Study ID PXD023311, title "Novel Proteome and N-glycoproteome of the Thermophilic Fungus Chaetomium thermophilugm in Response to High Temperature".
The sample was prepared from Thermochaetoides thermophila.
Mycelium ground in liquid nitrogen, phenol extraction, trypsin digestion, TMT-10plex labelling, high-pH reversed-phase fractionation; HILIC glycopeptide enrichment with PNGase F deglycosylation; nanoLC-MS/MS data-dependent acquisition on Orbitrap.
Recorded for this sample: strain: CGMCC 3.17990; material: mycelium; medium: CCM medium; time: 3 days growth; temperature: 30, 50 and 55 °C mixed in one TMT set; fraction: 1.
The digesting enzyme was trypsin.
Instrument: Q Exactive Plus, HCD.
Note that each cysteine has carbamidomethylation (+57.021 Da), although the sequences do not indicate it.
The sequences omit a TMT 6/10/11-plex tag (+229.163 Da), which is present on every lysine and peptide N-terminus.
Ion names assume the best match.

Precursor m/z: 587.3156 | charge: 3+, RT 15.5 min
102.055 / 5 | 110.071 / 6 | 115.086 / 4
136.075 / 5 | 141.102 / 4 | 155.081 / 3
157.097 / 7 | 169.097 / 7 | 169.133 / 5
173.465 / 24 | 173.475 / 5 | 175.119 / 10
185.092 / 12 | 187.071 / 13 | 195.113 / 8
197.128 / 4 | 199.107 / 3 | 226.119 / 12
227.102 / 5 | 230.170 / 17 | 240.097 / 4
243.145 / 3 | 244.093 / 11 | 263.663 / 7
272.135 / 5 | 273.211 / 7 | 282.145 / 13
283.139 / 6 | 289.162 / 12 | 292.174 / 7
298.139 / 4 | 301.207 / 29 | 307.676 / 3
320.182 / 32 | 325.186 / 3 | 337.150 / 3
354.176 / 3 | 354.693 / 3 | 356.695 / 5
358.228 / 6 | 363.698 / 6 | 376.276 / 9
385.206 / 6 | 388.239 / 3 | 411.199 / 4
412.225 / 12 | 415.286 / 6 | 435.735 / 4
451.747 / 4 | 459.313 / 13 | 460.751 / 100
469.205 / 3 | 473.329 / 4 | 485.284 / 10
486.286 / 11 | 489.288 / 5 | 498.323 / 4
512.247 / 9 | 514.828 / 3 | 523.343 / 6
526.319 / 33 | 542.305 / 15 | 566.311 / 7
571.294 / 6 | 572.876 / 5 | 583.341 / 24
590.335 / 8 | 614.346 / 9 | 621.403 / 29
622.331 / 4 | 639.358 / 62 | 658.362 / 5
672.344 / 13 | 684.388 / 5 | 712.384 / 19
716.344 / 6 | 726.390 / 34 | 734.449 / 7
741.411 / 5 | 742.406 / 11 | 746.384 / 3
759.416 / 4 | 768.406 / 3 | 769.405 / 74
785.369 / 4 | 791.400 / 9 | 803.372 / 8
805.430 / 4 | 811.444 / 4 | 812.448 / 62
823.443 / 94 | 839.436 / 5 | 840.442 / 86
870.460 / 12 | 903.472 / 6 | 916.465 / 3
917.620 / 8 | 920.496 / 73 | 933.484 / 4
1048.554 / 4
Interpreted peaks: 175.12 [y1 +R] | 289.16 [y2 +N] | 485.28 [y4 +PV] | 243.15 [y4^2] | 542.31 [y5 +G] | 639.36 [y6 +P] | 320.18 [y6^2] | 726.39 [y7 +S] | 363.70 [y7^2] | 823.44 [y8 +P] | 412.23 [y8^2] | 920.50 [y9 +P] | 460.75 [y9^2] | 1048.55 [y11 +GA] | 301.21 [b1 +A] | 526.32 [b3 +PQ] | 583.34 [b4 +G] | 712.38 [b5 +E] | 769.41 [b6 +G] | 840.44 [b7 +A] | 272.14 [y2-NH3] | 622.33 [y6-NH3] | 354.69 [y7-H2O^2] | 805.43 [y8-H2O] | 903.47 [y9-NH3] | 451.75 [y9-H2O^2] | 566.31 [b4-NH3] | 273.21 [a1] | 498.32 [a3] | 684.39 [a5] | 741.41 [a6] | 812.45 [a7] | 141.10 [int(AP-CO)] | 155.08 [int(PG)] | 157.10 [int(PS-CO)] | 169.10 [int(AP)] | 169.13 [int(PV-CO)] | 185.09 [int(PS)] | 187.07 [int(GE)] | 195.11 [int(PP)] | 197.13 [int(PV)] | 226.12 [int(PQ)] | 244.09 [int(GEG)] | 282.15 [int(PPS)] | 283.14 [int(PQG)] | 469.21 [int(PQGEG)] | 102.06 [imm(E)] | 230.17 [tag ion]
Best candidate: APQGEGAPPSPGPVNR 99%
Modifications: only the fixed ones | Formula: C73[13C]4H123N22[15N]O24 | Calculated monoisotopic mass: 1758.9216 Da | Matched intensity: 74% | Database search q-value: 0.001 | Source protein: Calcium channel YVC1-like C-terminal transmembrane domain-containing protein (CTHT_0036450, G0S7D3) | Protein positions: 9-24 | Species: Chaetomium thermophilum | Neutral mass: 1758.925 Da | Residues the ladder does not order: P2-Q3, P13-V14